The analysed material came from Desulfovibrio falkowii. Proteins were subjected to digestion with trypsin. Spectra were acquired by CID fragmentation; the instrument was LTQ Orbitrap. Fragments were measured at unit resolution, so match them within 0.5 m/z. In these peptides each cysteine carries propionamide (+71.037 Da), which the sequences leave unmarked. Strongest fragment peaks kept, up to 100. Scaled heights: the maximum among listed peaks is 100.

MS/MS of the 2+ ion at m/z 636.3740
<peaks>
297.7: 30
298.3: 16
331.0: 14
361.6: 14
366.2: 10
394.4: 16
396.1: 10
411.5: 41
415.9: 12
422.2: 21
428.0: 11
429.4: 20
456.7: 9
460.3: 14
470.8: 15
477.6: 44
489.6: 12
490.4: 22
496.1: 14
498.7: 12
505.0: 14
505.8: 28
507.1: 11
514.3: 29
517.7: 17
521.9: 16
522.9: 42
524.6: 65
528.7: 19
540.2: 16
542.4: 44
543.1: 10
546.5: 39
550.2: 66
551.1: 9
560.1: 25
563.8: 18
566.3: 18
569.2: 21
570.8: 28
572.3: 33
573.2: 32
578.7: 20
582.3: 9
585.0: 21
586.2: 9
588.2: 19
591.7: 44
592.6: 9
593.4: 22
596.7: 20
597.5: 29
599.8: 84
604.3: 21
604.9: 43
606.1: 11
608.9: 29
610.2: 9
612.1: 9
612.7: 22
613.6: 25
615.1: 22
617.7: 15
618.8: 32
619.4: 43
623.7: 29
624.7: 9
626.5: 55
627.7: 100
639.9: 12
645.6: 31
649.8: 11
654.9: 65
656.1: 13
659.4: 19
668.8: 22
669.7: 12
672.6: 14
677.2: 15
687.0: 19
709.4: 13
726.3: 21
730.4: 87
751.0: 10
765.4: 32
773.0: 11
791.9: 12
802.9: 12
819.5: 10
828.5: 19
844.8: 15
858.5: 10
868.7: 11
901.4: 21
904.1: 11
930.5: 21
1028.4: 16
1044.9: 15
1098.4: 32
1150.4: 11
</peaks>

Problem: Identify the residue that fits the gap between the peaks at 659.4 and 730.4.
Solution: For a gap of 71.0, the match is alanine (A), with residue mass 71.0.

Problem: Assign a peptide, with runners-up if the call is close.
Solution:
1. KVNSIAIKNER, confident

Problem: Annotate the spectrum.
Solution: {"546.5": "y4", "659.4": "y5", "730.4": "y6", "930.5": "y8", "1044.9": "y9", "522.9": "y9 2+", "572.3": "y10 2+", "429.4": "b4", "542.4": "b5", "613.6": "b6", "627.7": "p-H2O 2+"}

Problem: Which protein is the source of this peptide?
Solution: Dissimilatory-type sulfite reductase subunit beta (dsrB_1, A0ABQ0E8Y1), residues 247 to 257.

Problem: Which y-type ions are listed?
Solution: y4, y5, y6, y8, y9 and y10.

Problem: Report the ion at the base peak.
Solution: Assignment for m/z 627.7: p-H2O 2+, i.e. the whole peptide after loss of water.